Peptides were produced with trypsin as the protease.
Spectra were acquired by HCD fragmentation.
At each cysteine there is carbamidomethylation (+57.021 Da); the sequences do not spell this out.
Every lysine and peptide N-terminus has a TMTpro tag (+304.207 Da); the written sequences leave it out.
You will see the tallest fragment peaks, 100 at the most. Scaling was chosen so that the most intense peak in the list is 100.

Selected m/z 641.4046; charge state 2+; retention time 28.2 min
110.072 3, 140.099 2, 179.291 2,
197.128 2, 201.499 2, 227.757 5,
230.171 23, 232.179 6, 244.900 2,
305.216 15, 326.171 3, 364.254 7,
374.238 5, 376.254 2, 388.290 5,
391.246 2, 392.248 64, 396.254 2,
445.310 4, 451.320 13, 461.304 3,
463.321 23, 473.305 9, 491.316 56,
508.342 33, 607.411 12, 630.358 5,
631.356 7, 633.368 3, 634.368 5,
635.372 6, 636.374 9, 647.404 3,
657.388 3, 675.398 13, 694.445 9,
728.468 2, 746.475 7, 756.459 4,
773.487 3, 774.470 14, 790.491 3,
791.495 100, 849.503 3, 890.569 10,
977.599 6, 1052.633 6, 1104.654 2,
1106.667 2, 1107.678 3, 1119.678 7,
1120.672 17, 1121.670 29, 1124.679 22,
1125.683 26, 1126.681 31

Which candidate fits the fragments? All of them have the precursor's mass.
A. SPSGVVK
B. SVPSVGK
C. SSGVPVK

(B)

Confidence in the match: 99%
Explained peaks:
m/z 197.128: int(VP)
m/z 305.216: tag ion
m/z 364.254: a_1
m/z 392.248: b_1
m/z 396.254: y_5++
m/z 451.320: y_1
m/z 463.321: a_2
m/z 473.305: b_2-H2O
m/z 491.316: b_2
m/z 508.342: y_2
m/z 607.411: y_3
m/z 647.404: a_4
m/z 657.388: b_4-H2O
m/z 675.398: b_4
m/z 694.445: y_4
m/z 746.475: a_5
m/z 756.459: b_5-H2O
m/z 773.487: y_5-H2O
m/z 774.470: b_5
m/z 791.495: y_5
m/z 890.569: y_6